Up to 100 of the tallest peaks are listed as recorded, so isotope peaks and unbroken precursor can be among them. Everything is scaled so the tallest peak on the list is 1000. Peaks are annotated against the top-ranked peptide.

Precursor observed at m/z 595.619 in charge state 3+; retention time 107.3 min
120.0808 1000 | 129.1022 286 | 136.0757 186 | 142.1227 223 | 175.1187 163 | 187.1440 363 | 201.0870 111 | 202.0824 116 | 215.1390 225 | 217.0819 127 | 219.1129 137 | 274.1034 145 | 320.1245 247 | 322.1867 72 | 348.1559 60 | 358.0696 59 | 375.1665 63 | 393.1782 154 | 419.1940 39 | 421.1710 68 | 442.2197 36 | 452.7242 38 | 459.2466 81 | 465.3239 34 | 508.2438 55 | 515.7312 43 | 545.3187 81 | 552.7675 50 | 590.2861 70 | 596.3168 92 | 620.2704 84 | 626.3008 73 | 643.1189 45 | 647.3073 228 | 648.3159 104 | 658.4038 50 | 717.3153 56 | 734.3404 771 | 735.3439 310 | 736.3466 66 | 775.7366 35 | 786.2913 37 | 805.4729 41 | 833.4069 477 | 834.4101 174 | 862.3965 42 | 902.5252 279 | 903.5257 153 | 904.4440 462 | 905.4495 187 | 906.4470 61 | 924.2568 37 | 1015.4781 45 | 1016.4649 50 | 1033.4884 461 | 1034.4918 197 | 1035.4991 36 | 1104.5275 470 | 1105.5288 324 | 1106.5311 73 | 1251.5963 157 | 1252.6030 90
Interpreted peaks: Imm-F at 120.0808; y6 at 734.3404; y7 at 833.4069; y10 at 1104.5275; y8 at 904.4440; y9 at 1033.4884; a2 at 187.1440; y10 isotope at 1105.5288; y6 isotope at 735.3439; internal DGF at 320.1245; y5 at 647.3073; b2 at 215.1390; y9 isotope at 1034.4918; y8 isotope at 905.4495; y7 isotope at 834.4101; y1 at 175.1187; y11 at 1251.5963; internal TDG at 274.1034; internal FA at 219.1129; internal TD at 217.0819; internal AE at 201.0870; y5 isotope at 648.3159; y11 isotope at 1252.6030; y3 at 459.2466; y11++ at 626.3008; y10 2nd isotope at 1106.5311; y2 at 322.1867; y4 at 590.2861; internal TDGF at 421.1710; y6 2nd isotope at 736.3466; internal VSGM at 375.1665; y8 2nd isotope at 906.4470; internal FAE at 348.1559; y6-NH3 at 717.3153; y9-H2O++ at 508.2438; y10++ at 552.7675; y9-NH3 at 1016.4649; y9-H2O at 1015.4781; internal FAEA at 419.1940; y8++ at 452.7242; y3-NH3 at 442.2197; y9 2nd isotope at 1035.4991
Proposed sequence: ITDGFFAEAVSGMHFR - 99%
Modifications: none
Theoretical neutral mass: 1783.8352 Da
Explained intensity: 79%
Cleavages seen: 12 of 15
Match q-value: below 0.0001
From protein: 5'-3' DNA helicase ZGRF1 (ZGRF1, Q86YA3)
Residues: 1167-1182
Residues the ladder does not order: I1-T2, D3-F5

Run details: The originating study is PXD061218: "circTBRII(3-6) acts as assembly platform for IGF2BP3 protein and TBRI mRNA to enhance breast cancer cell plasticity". Sample origin: Homo sapiens. Sample details: strain: MDA-MB-231; material: cell lysate; extract: RNA pull-down with biotinylated antisense probe, on-bead tryptic digest. Digested with trypsin. Peptides were fragmented with HCD and the spectra were recorded on Orbitrap Exploris 480.